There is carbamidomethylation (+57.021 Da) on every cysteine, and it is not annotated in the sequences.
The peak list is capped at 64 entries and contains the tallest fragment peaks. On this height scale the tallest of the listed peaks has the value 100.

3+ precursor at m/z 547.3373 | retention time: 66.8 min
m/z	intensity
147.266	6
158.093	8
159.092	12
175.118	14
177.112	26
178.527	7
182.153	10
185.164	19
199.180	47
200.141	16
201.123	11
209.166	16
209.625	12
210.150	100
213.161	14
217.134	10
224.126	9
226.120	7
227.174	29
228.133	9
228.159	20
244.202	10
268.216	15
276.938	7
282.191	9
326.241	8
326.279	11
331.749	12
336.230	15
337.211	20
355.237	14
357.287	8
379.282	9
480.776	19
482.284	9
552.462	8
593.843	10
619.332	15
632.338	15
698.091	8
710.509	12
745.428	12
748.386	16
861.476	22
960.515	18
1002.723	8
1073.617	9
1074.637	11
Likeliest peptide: LLQVLIVLEHHLGR
Match probability: 99%
Modifications: none; Calculated monoisotopic mass: 1638.9933 Da; Precursor mass error: -2.0 ppm; Protein: Protein DOP1B (DOP1B, Q9Y3R5); Observed mass: 1638.990 Da
Ions assigned: y1 (175.118), y4 (482.284), y5 (619.332), y6 (748.386), y7 (861.476), y8(2+) (480.776), y9 (1073.617), b2 (227.174), b3 (355.237), y1-NH3 (158.093), b2-H2O (209.166), a2 (199.180)

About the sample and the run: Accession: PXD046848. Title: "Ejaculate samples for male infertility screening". Sample from Homo sapiens. The enzyme used for digestion was trypsin. Acquisition was done on Q Exactive HF.